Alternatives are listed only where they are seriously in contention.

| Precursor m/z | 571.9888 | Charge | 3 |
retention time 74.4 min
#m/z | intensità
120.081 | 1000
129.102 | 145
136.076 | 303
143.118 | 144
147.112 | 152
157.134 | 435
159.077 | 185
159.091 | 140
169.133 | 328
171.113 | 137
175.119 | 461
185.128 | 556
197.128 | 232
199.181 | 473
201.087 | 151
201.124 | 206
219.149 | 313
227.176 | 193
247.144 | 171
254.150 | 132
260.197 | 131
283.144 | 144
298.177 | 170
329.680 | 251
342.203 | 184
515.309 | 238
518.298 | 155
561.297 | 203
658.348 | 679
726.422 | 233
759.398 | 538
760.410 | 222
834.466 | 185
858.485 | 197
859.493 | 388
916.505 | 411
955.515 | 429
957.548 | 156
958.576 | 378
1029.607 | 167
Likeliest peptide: VFGTLLQPVTPSLADR (confidence 99%)
Chemical formula: C78H128N20O23 | Calculated monoisotopic mass: 1712.9461 Da | Mass error: -0.9 ppm | Bonds covered: 7 of 15 | Protein match: Methionine--tRNA ligase, mitochondrial (MARS2, A6H7E1) | Observed mass: 1712.945 Da
Identified fragments: 120.081 imm. F, 175.119 y1, 219.149 a2, 247.144 b2, 298.177 int. PVT, 329.680 y6(2+), 518.298 b5, 561.297 y5, 658.348 y6, 759.398 y7, 955.515 y9

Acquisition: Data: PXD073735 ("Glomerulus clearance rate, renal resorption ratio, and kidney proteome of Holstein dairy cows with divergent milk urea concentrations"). The sample derives from Bos taurus. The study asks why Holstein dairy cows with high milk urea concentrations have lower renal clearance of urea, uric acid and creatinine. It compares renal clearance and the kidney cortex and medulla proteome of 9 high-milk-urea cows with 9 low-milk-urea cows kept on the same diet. Recorded for this sample: strain: German Holstein; material: kidney cortex and medulla; medium: total mixed ration, 15% crude protein. Cleavage enzyme: trypsin. Analysis was carried out on Q Exactive HF.